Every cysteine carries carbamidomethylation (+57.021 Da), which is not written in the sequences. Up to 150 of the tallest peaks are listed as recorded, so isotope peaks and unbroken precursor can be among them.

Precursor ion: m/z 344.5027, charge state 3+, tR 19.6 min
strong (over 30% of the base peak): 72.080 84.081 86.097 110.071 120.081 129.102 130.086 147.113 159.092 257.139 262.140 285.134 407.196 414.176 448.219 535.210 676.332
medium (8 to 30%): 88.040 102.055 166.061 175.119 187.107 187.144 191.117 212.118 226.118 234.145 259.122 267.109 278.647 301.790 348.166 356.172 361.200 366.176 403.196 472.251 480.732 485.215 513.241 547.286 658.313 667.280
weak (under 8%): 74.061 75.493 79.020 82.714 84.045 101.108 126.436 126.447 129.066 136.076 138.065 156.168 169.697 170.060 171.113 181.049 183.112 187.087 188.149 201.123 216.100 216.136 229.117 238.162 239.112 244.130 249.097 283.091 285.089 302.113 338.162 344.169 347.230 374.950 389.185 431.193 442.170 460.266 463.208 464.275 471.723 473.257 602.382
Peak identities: imm(V) = 72.080, y1 2+ = 74.061, imm(E-H2O) = 84.045, imm(K-NH3) = 84.081, imm(D) = 88.040, imm(K) = 101.108, imm(E) = 102.055, imm(H) = 110.071, imm(F) = 120.081, y1-H2O = 129.102, y1-NH3 = 130.086, y1 = 147.113, imm(W) = 159.092, a2 = 191.117, int(EV-CO) = 201.123, y3-NH3 2+ = 216.100, int(EV) = 229.117, int(HE-CO) = 239.112, y2-H2O = 244.130, int(HE-H2O) = 249.097, int(FH-CO) = 257.139, y2 = 262.140, int(HE) = 267.109, int(FH) = 285.134, int(WD) = 302.113, b3-H2O = 338.162, int(HEV-H2O) = 348.166, b3 = 356.172, int(HEV) = 366.176, y6 2+ = 407.196, int(FHE) = 414.176, y3-NH3 = 431.193, y3 = 448.219, y7-H2O 2+ = 471.723, y7 2+ = 480.732, b4 = 485.215, y4 = 547.286, y5-H2O = 658.313, y5 = 676.332
Top hit: AFHEVWDK
Conf.: 99%
PTMs: none | Monoisotopic mass: 1030.4872 Da | Precursor mass error: -0.9 ppm | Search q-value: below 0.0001 | Source protein: ECM29 protein (SMACR_01454, A0A8S8ZUE5) | Taxon: Sordaria macrospora

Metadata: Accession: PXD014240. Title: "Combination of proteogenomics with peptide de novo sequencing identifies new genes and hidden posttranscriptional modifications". Organism(s): Sordaria macrospora. Experimental condition: strain: R19027 (wild type); genotype: wild type; genome: PRJNA391581; material: mycelium; time: 7 days; medium: BMM liquid medium; method: trypsin digestion, pH 8. Peptides were generated by digestion with trypsin.